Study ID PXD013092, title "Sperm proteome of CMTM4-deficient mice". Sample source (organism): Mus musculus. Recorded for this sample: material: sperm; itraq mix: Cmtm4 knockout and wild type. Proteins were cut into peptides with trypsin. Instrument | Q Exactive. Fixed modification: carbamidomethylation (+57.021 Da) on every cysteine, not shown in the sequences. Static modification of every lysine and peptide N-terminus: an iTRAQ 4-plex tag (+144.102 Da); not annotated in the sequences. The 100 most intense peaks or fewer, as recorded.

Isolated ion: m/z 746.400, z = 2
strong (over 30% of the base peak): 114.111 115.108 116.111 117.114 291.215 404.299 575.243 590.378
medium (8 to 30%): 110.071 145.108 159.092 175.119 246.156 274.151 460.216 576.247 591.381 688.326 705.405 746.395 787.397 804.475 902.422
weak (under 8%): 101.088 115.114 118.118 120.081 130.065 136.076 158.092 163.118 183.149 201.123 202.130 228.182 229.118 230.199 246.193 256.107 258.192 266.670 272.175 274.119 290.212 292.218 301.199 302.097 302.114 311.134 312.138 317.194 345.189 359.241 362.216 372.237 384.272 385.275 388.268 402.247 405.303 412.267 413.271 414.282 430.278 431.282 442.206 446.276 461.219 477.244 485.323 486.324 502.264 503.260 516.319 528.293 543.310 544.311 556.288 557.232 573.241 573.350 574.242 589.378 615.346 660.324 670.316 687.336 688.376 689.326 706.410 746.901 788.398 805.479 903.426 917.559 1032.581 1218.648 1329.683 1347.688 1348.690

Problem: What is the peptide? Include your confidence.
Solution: EADDIVN(deam)WLK
ID confidence: very high

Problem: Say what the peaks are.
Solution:
114.111  tag reporter
115.108  tag reporter
115.114  tag reporter
116.111  tag reporter
117.114  tag reporter
118.118  tag reporter isotope
145.108  intact tag
159.092  Imm-W
201.123  int. DI-CO
229.118  int. DI
246.156  a1
274.119  int. N(deam)W-CO
274.151  b1
291.215  y1
292.218  y1 isotope
302.097  int. ADD
302.114  int. N(deam)W
317.194  a2
345.189  b2
404.299  y2
405.303  y2 isotope
442.206  b3-H2O
460.216  b3
461.219  b3 isotope
557.232  b4-H2O
573.350  y3-NH3
575.243  b4
576.247  b4 isotope
590.378  y3
591.381  y3 isotope
670.316  b5-H2O
688.326  b5
688.376  y4-NH3
689.326  b5 isotope
705.405  y4
706.410  y4 isotope
746.395  p++
746.901  p++ isotope
787.397  b6
788.398  b6 isotope
804.475  y5
805.479  y5 isotope
902.422  b7
903.426  b7 isotope
917.559  y6
1032.581  y7
1218.648  y9

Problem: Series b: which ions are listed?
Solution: b1, b2, b3, b4, b5, b6 and b7.

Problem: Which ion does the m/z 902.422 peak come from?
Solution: The ion at m/z 902.422 is b7, corresponding to the first 7 residues (EADDIVN), charge 1+.

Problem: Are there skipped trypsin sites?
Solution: None present.

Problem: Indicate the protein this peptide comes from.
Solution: Protein disulfide-isomerase (P4hb, P09103), residues 123 to 132.